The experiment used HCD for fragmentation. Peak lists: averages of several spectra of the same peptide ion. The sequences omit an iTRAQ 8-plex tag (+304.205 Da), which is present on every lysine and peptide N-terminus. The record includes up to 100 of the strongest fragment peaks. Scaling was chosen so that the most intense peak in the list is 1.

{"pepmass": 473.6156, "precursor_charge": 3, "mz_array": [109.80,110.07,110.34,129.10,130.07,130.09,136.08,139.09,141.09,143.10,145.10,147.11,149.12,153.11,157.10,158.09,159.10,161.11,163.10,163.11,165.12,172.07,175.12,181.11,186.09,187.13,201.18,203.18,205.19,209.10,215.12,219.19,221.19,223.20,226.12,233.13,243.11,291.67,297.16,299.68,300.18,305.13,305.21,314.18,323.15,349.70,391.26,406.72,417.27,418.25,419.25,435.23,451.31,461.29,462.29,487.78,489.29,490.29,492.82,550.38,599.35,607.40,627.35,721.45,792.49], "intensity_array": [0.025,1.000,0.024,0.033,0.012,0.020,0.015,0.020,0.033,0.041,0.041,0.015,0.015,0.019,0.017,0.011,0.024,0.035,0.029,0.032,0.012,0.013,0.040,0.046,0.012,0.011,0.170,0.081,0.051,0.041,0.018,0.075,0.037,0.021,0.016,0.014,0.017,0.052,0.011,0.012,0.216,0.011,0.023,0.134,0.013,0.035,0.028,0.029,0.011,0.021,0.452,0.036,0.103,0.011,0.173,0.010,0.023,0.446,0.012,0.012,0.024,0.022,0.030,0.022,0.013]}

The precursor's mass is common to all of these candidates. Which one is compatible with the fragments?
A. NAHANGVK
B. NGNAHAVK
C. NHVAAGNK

NAHANGVK, choice A. Ion types: b and y; matched: 11 for A, 4 for B and 2 for C.

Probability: 99%
Peaks accounted for: imm. H 110.07, int GV-CO 129.10, int GV 157.10, int AN-CO 158.09, int NG 172.07, int AH-CO 181.11, int AN 186.09, int AH 209.10, int ANG 243.11, whole tag 305.21, b3^2+ 314.18, int HAN 323.15, b4^2+ 349.70, a1 391.26, b5^2+ 406.72, b1 419.25, b6^2+ 435.23, y1 451.31, a2 462.29, b2 490.29, y2 550.38, a3 599.35, y3 607.40, b3 627.35, y4 721.45